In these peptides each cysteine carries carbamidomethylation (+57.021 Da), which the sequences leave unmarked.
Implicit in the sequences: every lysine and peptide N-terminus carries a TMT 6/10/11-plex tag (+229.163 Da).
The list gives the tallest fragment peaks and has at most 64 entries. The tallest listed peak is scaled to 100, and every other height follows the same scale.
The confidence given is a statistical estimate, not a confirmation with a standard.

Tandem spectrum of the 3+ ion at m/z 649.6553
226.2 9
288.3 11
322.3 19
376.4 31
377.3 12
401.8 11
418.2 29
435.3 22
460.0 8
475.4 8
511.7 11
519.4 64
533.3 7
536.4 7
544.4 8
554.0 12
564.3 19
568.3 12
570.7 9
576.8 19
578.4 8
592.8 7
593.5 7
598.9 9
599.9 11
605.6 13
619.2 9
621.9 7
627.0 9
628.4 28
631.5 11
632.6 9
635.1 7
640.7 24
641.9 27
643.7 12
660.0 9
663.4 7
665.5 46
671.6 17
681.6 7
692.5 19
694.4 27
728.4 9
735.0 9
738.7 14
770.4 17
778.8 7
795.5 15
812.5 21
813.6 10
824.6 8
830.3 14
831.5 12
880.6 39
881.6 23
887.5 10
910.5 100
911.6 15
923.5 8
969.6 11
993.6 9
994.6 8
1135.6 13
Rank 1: MLGYTDPQFTELM[Oxidation]R 99%
Modifications: oxidation on M13
Calculated monoisotopic mass: 1945.9481 Da
Matched intensity: 44%
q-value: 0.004
Measured neutral mass: 1945.944 Da
Order not fixed by the main ion series: M1-Y4, P7-Q8, M13-R14
Peak identities: 910.5 [b6] | 519.4 [y8 2+] | 665.5 [y5] | 641.9 [b9 2+] | 694.4 [b4] | 435.3 [y3] | 812.5 [y6] | 576.8 [y9 2+] | 564.3 [y4] | 322.3 [y2] | 692.5 [b10 2+] | 795.5 [b5] | 911.6 [b6 13C] | 1135.6 [b8 or y9-NH3] | 643.7 [precursor-H2O 3+] | 728.4 [y12-H2O 2+] | 923.5 [y7-NH3]

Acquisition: In terms of species, the sample is from Mus musculus. Sample details: strain: Diversity Outbred; material: heart; mixed in run: 10 mice of ages 6, 12 and 18 months, both sexes. The protease here was trypsin. Setup: Orbitrap Fusion, CID. MS2 resolution: low (0.5 m/z tolerance).